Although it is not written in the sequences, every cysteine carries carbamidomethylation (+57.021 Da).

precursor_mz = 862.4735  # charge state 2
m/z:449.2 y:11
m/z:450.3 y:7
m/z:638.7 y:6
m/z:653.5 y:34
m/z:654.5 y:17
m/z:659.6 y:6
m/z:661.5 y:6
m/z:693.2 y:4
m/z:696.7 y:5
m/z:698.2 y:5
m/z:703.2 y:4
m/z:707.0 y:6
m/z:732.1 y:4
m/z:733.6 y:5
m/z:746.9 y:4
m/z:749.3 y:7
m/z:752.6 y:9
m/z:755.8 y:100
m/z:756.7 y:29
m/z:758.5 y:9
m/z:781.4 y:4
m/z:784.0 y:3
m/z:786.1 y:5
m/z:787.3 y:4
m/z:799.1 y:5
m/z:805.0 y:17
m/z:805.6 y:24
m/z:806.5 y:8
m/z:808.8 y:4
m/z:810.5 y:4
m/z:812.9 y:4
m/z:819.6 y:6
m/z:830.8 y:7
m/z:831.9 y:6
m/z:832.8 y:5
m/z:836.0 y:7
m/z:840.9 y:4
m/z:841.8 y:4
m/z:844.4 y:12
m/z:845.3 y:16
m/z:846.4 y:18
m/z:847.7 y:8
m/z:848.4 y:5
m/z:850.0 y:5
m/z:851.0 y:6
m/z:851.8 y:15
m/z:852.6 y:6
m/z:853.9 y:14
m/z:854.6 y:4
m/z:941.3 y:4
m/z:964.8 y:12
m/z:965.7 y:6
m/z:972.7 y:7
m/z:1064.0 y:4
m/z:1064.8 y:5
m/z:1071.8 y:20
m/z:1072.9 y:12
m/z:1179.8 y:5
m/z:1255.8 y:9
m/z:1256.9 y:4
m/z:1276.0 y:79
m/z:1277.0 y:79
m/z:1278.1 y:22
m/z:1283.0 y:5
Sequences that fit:
1. DVPHPDVIVVPGGPPTK 99%
Modifications: none | Formula: C79H126N20O23 | Calculated mass: 1722.9305 Da | Mass error: +1.1 ppm | Bond coverage: 8 of 16 | Order not fixed by the main ion series: D1-V2, P3-H4, P5-D6, P11-G13, P14-K17
Annotated peaks: 638.7 -> y13^2, 653.5 -> y7, 654.5 -> y7 isotope, 661.5 -> b6, 752.6 -> y8, 755.8 -> y15^2, 851.8 -> y9, 852.6 -> y9 isotope, 853.9 -> prec-H2O^2, 964.8 -> y10, 965.7 -> y10 isotope, 972.7 -> b9, 1064.0 -> y11, 1071.8 -> b10, 1072.9 -> b10 isotope, 1276.0 -> y13, 1277.0 -> y13 isotope, 1283.0 -> b13

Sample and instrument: The sample is from Selaginella moellendorffii. The sample: run type: fraction series; material: green tissue; extract: native protein extract, size exclusion chromatography; fraction: SEC fraction 30. For digestion, trypsin was used. Measurements were performed with Orbitrap Fusion Lumos as the instrument. The fragment scans are low resolution (about ±0.5 m/z).